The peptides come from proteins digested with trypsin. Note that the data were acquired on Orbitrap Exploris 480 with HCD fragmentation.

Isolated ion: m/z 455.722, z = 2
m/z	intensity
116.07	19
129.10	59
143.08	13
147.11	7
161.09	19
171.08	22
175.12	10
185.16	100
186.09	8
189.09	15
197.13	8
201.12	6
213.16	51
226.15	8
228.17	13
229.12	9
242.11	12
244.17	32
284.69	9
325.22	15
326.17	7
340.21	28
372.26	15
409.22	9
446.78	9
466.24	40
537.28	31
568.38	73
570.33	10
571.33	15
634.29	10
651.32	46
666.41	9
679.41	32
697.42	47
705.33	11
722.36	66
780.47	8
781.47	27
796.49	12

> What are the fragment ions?
a2 (161.09) | b2-H2O (171.08) | y1 (175.12) | b2 (189.09) | b3-H2O (242.11) | y3 (409.22) | y4 (466.24) | y5 (537.28) | y6-NH3 (634.29) | y6 (651.32) | y7-NH3 (705.33) | y7 (722.36)

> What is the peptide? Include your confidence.
#1 STANAGFSR, very high, 99%

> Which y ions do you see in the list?
y1, y3, y4, y5, y6 and y7.

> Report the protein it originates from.
2-dehydropantoate 2-reductase (Amuc_1859, B2UN62), residues 77 to 85.

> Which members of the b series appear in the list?
b2.